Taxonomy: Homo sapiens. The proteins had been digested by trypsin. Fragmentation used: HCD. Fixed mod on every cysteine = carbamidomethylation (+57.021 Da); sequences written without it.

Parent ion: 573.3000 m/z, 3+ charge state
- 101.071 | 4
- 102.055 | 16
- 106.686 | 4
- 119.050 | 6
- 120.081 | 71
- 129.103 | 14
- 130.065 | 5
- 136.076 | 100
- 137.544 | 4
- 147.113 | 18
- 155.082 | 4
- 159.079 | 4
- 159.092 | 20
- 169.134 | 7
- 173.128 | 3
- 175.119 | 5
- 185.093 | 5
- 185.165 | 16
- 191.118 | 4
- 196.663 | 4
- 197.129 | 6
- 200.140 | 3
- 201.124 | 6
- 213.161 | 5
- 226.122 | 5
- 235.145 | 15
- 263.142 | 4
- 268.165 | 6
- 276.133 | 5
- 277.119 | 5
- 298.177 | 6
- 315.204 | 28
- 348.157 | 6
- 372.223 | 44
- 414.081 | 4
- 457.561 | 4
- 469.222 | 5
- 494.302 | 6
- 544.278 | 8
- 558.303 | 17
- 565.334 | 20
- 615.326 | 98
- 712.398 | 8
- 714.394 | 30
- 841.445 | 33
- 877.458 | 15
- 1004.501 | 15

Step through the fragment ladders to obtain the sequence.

The neutral mass of the precursor (m/z 573.3000, 3+) is 1716.878 Da.

y series (read from the C-terminus; start 19.018, water plus a proton):
y1 147.113: +128.095 = K
y3 315.204: +168.091 = a gap consistent with A + P
y4 372.223: +57.019 = G
y5 558.303: +186.080 = W
y6 615.326: +57.023 = G
y7 714.394: +99.068 = V
y8 877.458: +163.064 = Y
Difference between MH+ and the last y ion: 840.43 = a gap of unknown composition

b ladder, starting at 1.007 for a proton, read from the N-terminus:
b2 185.093: +184.086 = a gap consistent with P + S
b3 298.177: +113.084 = L/I
b5 494.302: +196.125 = a gap consistent with P + V
b6 565.334: +71.032 = A
b7 712.398: +147.064 = F
b8 841.445: +129.047 = E
b9 1004.501: +163.056 = Y

Result: [184.086 Da]L[196.125 Da]AFEYVGWG[168.091 Da]K, incomplete where a mass is shown. Mass does not tell L from I, so L stands for either.

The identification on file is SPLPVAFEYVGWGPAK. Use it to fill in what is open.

The gap of 184.086 is SP, calculated 184.085.
The gap of 196.125 is PV, calculated 196.121.
The gap of 168.091 is PA, calculated 168.090.
Calculated mass 1716.888 Da; observed 1716.878 Da.

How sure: 90%
Identified fragments: 147.113 = y1, 315.204 = y3, 372.223 = y4, 558.303 = y5, 615.326 = y6, 714.394 = y7, 877.458 = y8, 185.093 = b2, 298.177 = b3, 494.302 = b5, 565.334 = b6, 712.398 = b7, 841.445 = b8, 1004.501 = b9, 129.103 = y1-H2O, 200.140 = y2-H2O, 201.124 = y2-NH3, 155.082 = int(GP), 169.134 = int(PV-CO), 197.129 = int(PV), 268.165 = int(PVA), 277.119 = int(FE), 348.157 = int(AFE), 544.278 = int(PVAFE), 102.055 = imm. E, 120.081 = imm. F, 136.076 = imm. Y, 159.092 = imm. W